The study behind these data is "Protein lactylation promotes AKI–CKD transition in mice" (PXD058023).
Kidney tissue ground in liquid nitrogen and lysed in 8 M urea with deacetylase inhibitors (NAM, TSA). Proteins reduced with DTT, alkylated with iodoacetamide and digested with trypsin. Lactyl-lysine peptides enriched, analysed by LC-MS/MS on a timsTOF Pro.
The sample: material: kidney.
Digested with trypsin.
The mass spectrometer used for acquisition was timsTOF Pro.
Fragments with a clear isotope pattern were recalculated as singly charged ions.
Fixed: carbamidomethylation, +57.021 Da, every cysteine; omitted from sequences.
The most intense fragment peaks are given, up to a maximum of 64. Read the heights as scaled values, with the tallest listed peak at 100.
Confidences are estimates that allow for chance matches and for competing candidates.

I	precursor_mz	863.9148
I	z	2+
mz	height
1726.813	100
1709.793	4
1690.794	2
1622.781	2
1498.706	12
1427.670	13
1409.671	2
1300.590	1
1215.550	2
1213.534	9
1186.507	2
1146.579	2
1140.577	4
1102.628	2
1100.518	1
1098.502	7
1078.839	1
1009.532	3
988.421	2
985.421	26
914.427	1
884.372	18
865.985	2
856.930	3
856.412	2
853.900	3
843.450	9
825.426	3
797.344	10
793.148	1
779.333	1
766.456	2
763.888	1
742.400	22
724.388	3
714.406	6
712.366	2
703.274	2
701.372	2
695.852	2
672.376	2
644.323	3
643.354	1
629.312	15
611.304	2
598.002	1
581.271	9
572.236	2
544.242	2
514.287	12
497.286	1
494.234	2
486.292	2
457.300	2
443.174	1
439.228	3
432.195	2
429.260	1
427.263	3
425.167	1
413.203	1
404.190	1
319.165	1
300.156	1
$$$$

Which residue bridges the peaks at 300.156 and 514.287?
gap=214.131; residue=lysine (K) with hydroxyisobutyrylation; residue mass=214.132

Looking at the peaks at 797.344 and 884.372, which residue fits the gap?
Difference 87.028, in line with serine (S) (residue mass 87.032).

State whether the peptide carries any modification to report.
Yes; hydroxyisobutyrylation on K4.

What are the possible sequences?
DLAK[hydroxyisobutyryl]DITSDTSGDFR
Est. probability: 90%
Not ruled out: none found

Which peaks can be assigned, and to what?
300.156: b3, 486.292: a4, 494.234: y4, 514.287: b4, 581.271: y5, 611.304: b5-H2O, 629.312: b5, 714.406: a6, 724.388: b6-H2O, 742.400: b6, 779.333: y7-H2O, 797.344: y7, 825.426: b7-H2O, 843.450: b7, 884.372: y8, 985.421: y9, 1098.502: y10, 1213.534: y11, 1409.671: y12-H2O, 1427.670: y12, 1498.706: y13, 1726.813: precursor

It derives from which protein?
Annexin A1 (Anxa1, P10107), residues 163 to 177.

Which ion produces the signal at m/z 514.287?
mz=514.287; ion=b4; description=the first 4 residues (DLAK), charge 1+

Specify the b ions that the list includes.
b3, b4, b5, b6 and b7.